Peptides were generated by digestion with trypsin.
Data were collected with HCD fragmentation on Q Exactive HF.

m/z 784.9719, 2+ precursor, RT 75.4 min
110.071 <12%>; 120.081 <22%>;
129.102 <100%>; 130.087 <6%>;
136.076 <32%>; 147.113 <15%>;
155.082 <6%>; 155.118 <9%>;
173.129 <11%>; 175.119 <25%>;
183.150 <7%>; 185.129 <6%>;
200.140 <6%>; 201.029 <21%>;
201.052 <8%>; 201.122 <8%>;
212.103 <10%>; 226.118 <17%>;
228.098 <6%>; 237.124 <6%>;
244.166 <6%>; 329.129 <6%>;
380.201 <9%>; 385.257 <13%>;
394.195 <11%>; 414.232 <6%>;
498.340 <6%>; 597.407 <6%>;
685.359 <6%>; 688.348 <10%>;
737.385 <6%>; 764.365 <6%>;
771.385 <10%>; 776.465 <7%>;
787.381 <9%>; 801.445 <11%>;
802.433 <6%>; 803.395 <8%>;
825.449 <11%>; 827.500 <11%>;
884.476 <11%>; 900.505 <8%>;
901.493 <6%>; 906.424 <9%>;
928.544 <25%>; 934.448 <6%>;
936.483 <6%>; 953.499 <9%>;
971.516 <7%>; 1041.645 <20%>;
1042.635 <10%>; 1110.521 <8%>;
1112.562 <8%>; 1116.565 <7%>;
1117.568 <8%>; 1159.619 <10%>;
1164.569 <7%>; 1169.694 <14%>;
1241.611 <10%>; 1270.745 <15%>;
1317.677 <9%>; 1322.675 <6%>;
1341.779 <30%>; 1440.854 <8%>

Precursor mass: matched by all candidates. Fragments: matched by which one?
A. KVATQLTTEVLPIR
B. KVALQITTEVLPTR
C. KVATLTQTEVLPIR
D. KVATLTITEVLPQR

Option A. Matched ions (b and y): 11 for A, 4 for B, 9 for C and 5 for D.

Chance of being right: 99%
Peaks accounted for: 175.119 y1; 385.257 y3; 498.340 y4; 597.407 y5; 776.465 precursor-NH3^2; 827.500 y7; 928.544 y8; 1041.645 y9; 1169.694 y10; 1270.745 y11; 1341.779 y12; 1440.854 y13